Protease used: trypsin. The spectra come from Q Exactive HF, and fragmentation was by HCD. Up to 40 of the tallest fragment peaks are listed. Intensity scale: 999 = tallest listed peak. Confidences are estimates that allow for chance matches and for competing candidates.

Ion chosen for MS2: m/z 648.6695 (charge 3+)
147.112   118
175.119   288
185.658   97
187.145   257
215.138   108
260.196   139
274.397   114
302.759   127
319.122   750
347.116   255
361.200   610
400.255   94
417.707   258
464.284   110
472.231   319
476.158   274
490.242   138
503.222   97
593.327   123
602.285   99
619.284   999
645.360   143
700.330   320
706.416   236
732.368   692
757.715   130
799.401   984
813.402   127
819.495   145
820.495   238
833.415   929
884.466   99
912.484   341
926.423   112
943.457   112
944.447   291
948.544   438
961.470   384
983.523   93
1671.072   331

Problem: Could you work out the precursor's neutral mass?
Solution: In daltons, 1942.987, from (m/z − 1.00728) × 3.

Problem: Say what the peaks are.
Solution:
y1 +R: 175.12
y2 +W: 361.20
y3 +E: 490.24
y4 +E: 619.28
y5 +I: 732.37
y6 +T: 833.42
y7 +Q: 961.47
b7: 799.40
b8 +L: 912.48
b9 +A: 983.52
y3-H2O: 472.23
y7-H2O: 943.46
y7-NH3: 944.45
int TI-CO: 187.15
int TI: 215.14
int PLC(+57.02)TID: 700.33

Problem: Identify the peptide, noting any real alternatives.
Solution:
1) VPLC(+57.02)TIDLAQTIEEWR, 99%
Looks chimeric with: C(+57.02)WEILEGFLK [z=2] - y1 147.11, y2 260.20, b2 347.12, y4 464.28, b3 476.16, y5 593.33, y6 706.42, y7 819.50, y8 948.54